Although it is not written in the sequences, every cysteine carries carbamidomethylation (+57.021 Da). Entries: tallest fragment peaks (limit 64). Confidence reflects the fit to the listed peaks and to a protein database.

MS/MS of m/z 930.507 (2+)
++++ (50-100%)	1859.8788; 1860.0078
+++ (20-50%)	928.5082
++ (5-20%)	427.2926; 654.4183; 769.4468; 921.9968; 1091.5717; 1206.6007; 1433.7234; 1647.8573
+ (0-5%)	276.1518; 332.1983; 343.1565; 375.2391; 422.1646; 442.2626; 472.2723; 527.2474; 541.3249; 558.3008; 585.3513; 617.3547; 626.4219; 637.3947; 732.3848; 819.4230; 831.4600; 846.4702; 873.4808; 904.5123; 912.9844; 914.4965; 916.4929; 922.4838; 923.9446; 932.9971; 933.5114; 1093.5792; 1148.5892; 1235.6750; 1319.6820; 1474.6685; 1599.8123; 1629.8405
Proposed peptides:
  LVK[hydroxyisobutyryl]NIDYPVDLEISR: 90%
Mods: hydroxyisobutyrylation on K3
Molecular formula: C84H138N20O27
Theoretical neutral mass: 1859.0040 Da
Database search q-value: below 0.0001
From protein: Ubiquitin carboxyl-terminal hydrolase 10 (Usp10, P52479)
Protein's organism: Mus musculus
Residues whose order the peaks leave open: L1-V2, L11-E12, I13-R15
Marked peaks:
m/z 375.2391: y3
m/z 427.2926: b3
m/z 442.2626: internal K[hydroxyisobutyryl]NI
m/z 541.3249: b4
m/z 617.3547: y5
m/z 626.4219: a5
m/z 637.3947: b5-NH3
m/z 654.4183: b5
m/z 732.3848: y6
m/z 769.4468: b6
m/z 831.4600: y7
m/z 914.4965: b7-H2O
m/z 921.9968: prec-NH3 2+
m/z 928.5082: y8
m/z 1091.5717: y9
m/z 1206.6007: y10
m/z 1319.6820: y11
m/z 1433.7234: y12
m/z 1629.8405: y13-H2O
m/z 1647.8573: y13
m/z 1860.0078: prec

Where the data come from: The material is from Mus musculus. Sample details: material: kidney. Proteolytic enzyme: trypsin. Source instrument: timsTOF Pro. Charge deconvolution was applied to those fragments whose charge was readable.